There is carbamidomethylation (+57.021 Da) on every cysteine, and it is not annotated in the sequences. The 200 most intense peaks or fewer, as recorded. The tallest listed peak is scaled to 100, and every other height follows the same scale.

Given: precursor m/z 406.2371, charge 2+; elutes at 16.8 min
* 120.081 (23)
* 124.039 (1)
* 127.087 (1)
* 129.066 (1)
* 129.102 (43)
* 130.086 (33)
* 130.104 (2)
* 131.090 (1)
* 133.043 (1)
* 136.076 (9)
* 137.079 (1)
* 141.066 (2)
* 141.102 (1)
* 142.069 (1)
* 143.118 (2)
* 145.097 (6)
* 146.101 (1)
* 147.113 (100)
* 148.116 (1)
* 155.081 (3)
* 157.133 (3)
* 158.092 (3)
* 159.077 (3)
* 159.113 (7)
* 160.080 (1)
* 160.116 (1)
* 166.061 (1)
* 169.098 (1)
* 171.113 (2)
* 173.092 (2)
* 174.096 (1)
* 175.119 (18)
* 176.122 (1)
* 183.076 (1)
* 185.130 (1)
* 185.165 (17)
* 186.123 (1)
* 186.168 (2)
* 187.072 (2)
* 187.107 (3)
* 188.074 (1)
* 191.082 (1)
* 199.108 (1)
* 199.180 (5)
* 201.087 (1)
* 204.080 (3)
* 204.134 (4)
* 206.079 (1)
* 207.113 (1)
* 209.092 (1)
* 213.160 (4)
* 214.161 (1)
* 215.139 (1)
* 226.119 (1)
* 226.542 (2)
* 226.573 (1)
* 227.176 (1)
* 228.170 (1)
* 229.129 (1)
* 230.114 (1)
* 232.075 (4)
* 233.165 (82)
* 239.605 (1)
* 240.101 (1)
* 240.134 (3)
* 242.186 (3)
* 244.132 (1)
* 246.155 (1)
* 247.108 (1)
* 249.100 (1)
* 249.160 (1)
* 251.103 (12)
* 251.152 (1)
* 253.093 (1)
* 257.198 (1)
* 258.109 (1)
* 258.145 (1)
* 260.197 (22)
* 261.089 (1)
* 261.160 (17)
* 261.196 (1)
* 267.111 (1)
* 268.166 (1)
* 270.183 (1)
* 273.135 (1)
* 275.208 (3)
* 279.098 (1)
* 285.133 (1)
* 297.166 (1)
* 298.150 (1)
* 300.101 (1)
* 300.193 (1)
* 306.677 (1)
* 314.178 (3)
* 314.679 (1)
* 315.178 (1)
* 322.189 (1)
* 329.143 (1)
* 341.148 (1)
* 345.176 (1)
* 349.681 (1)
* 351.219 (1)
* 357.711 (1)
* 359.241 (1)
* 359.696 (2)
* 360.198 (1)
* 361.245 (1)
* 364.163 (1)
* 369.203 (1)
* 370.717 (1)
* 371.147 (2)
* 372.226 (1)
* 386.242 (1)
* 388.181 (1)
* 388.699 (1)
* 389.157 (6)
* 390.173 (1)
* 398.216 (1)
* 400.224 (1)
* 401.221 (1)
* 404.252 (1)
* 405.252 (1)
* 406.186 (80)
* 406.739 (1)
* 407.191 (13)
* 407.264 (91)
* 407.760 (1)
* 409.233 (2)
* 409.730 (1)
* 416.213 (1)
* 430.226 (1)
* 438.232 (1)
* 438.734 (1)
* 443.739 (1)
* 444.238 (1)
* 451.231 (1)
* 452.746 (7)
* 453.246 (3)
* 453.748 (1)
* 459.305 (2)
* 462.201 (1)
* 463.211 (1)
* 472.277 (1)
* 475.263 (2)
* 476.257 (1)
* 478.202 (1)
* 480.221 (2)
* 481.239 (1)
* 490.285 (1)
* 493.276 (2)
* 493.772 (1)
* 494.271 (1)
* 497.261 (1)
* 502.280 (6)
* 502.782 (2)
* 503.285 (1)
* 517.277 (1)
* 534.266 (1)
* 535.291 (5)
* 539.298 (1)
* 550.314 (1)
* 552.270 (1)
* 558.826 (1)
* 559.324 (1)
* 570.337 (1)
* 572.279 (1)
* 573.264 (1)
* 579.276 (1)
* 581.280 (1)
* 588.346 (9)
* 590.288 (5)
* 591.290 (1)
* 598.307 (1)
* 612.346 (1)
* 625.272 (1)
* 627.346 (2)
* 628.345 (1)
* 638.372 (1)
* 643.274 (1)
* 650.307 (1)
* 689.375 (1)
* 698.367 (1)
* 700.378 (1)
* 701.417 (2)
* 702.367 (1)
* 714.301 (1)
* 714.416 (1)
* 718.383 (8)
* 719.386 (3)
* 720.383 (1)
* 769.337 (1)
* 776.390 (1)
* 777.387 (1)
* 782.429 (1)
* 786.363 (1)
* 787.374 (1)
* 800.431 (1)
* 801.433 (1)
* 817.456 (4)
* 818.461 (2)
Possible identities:
  ALHETLK (strong, 85%)
Chemical formula: C36H62N10O11
Mass error: -0.4 ppm
Matched intensity: 27%
Bonds covered: 6 of 6
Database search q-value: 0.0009
Protein: Dipeptidase, putative (Ferpe_1227, H9UCS2)
Observed mass: 810.460 Da
What each peak is: 129.102 [y(1)-H2O], 130.086 [y(1)-NH3], 130.104 [y(1)-H2O isotope], 131.090 [y(1)-NH3 isotope], 147.113 [y(1)], 148.116 [y(1) isotope], 157.133 [a(2)], 185.130 [b(2)], 226.119 [b(4) 2+], 242.186 [y(2)-H2O], 260.197 [y(2)], 314.178 [y(5) 2+], 314.679 [y(5) 2+ isotope], 322.189 [b(3)], 361.245 [y(3)], 370.717 [y(6) 2+], 451.231 [b(4)], 472.277 [y(4)-H2O], 481.239 [int(LHET)], 490.285 [y(4)], 534.266 [b(5)-H2O], 627.346 [y(5)], 628.345 [y(5) isotope]
Apparently also in the isolation window: VIVSVKDRDGK (3+, m/z 405.91): 204.134 [y(2)], 213.160 [b(2)], 475.263 [y(4)], 590.288 [y(5)], 718.383 [y(6)], 817.456 [y(7)]

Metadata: Taxon: Fervidobacterium pennivorans DSM 9078. Experimental condition: strain: DSM 9078; genome: CP003260. Proteins were proteolysed with trypsin. Source instrument: Orbitrap Exploris 480.